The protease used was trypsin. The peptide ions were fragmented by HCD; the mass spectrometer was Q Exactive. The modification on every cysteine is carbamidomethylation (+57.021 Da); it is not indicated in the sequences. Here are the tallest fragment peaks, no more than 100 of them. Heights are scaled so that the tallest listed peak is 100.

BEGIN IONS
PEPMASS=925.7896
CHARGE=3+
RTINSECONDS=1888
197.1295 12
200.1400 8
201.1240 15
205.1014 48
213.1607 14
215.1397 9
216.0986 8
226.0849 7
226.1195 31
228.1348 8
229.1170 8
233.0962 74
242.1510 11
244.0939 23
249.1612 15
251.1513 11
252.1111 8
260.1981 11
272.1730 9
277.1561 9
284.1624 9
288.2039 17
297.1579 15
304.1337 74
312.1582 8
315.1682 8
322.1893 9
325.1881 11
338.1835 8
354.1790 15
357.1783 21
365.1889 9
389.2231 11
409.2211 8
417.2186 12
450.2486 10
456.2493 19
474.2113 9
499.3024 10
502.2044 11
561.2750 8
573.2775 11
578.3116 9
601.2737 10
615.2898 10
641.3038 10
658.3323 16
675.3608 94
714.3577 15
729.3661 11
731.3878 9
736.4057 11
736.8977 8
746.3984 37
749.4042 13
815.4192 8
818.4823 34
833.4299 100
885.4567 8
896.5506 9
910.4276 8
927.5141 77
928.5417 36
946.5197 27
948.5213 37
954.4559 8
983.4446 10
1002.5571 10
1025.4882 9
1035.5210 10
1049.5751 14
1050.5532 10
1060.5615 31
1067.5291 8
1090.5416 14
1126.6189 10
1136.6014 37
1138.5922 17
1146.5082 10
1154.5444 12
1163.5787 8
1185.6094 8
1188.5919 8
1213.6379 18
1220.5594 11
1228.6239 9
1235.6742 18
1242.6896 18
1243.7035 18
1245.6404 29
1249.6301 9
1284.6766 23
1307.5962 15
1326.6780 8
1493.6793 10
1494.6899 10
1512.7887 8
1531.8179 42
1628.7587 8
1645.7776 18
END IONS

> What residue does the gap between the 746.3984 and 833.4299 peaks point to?
With a residue mass of 87.0320, serine (S) matches the gap of 87.0315.

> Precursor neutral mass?
2774.347 Da = 3 × (m/z − 1.00728).

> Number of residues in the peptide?
Residue count: 25.

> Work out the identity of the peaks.
322.1893 y(2) +FR, 450.2486 y(3) +Q, 578.3116 y(4) +Q, 675.3608 y(5) +P, 338.1835 y(5)(2+), 746.3984 y(6) +A, 833.4299 y(7) +S, 946.5197 y(8) +L, 1060.5615 y(9) +N, 1245.6404 y(11) +GQ, 1645.7776 y(15), 233.0962 b(2) +TM, 304.1337 b(3) +A, 417.2186 b(4) +I, 561.2750 y(4)-NH3, 658.3323 y(5)-NH3, 729.3661 y(6)-NH3, 365.1889 y(6)-NH3(2+), 815.4192 y(7)-H2O, 1228.6239 y(11)-NH3, 1628.7587 y(15)-NH3, 1154.5444 b(22)-H2O(2+), 205.1014 a(2), 389.2231 a(4), 297.1579 internal APQ, 315.1682 internal NLS, 354.1790 internal PQQ, 502.2044 internal SYNH

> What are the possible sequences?
TMAIVSYNHLGNNDGQNLSAPQQFR
How sure: 99%
Close rivals: none

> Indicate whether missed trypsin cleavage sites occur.
None present.

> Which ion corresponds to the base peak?
m/z 833.4299 is y(7): the last 7 residues (SAPQQFR), charge 1+.